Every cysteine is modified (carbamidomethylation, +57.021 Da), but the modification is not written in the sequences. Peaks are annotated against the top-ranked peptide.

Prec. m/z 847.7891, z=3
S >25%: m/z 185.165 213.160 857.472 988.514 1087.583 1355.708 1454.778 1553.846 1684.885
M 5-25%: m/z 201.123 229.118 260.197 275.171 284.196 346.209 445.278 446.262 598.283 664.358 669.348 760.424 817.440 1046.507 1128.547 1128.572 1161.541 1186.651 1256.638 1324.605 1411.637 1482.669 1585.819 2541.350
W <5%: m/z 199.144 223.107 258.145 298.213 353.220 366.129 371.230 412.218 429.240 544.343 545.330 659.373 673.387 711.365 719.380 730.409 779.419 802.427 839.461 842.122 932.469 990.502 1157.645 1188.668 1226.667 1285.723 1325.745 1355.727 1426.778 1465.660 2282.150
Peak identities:
y2: 260.197
y4: 446.262
y5: 545.330
y7: 673.387
y8: 760.424
y9: 857.472
y9^2: 429.240
y10: 988.514
y11: 1087.583
y12: 1186.651
y13: 1285.723
b2: 229.118
b5^2: 258.145
b7: 802.427
b10: 1128.547
b11: 1256.638
b12: 1355.708
b13: 1454.778
b14: 1553.846
b15: 1684.885
b22: 2282.150
y3-18: 371.230
y9-18: 839.461
b12-18^2: 669.348
b13-17^2: 719.380
b19-17^2: 990.502
a2: 201.123
a13: 1426.778
parent: 2541.350
VV internal: 199.144
VVV internal: 298.213
PSGAV internal: 412.218
Hits:
* VETGKMRPNDKVVVMPSGAVGEIK | 0.99
Modifications: none
Formula: C109H189N31O34S2
Calculated mass: 2540.3455 Da
Precursor error: +0.0 ppm
Matched intensity: 64%
Bonds covered: 14 of 23
Taxon: Nitrososphaera viennensis
Residues the ladder does not order: V1-E2, T3-K5, M6-R7, P8-D10, G18-A19, G21-E22, I23-K24

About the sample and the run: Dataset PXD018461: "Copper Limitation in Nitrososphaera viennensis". This sample is of Nitrososphaera viennensis EN76 origin. Conditions of this sample: strain: EN76; material: cells; treatment: copper limitation (TETA chelator); time: 13 days; extract: TRIzol protein extract. Proteins were digested with trypsin. Measured on Q Exactive Plus. Fragment m/z values are singly charged equivalents where a charge could be assigned, and as recorded otherwise.